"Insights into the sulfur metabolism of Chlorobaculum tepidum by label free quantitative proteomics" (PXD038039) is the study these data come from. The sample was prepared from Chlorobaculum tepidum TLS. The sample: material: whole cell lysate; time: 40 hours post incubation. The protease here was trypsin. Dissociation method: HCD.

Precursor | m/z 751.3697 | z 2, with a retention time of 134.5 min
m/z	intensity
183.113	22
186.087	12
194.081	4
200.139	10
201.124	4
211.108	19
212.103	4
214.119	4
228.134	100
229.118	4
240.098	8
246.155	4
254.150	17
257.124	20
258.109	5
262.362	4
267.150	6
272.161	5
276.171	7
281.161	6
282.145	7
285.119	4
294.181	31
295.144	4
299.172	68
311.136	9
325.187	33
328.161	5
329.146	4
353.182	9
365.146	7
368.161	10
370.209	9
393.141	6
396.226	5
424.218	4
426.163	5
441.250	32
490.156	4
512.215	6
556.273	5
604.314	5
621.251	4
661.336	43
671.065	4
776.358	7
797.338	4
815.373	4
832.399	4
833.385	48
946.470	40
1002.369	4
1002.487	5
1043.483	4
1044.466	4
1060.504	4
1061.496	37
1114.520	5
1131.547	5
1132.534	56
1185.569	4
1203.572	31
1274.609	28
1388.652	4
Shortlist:
* LNAAADLGN[Deamidated]GYFFK (0.99)
Modifications: deamidation on N9 | Elemental formula: C70H100N16O21 | Calculated mass: 1500.7249 Da | Mass error: -0.0 ppm | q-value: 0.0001 | Taxon: Chlorobaculum tepidum
Marked peaks: 294.181 y2+, 604.314 y4+, 661.336 y5+, 776.358 y6+, 833.385 y7+, 946.470 y8+, 1132.534 y10+, 1203.572 y11+, 1274.609 y12+, 1388.652 y13+, 228.134 b2+, 299.172 b3+, 370.209 b4+, 441.250 b5+, 556.273 b6+, 1061.496 b11+, 276.171 y2-H2O+, 1114.520 y10-H2O+, 1185.569 y11-H2O+, 211.108 b2-NH3+, 281.161 b3-H2O+, 282.145 b3-NH3+, 353.182 b4-NH3+, 424.218 b5-NH3+, 1043.483 b11-H2O+, 1044.466 b11-NH3+, 200.139 a2+, 186.087 internal NA, 201.124 internal DL-CO, 214.119 internal AAA, 229.118 internal DL, 257.124 internal NAA, 258.109 internal AAD, 267.150 internal FF-CO, 295.144 internal FF, 328.161 internal NAAA, 329.146 internal AAAD, 368.161 internal GYF, 393.141 internal GN[Deamidated]GY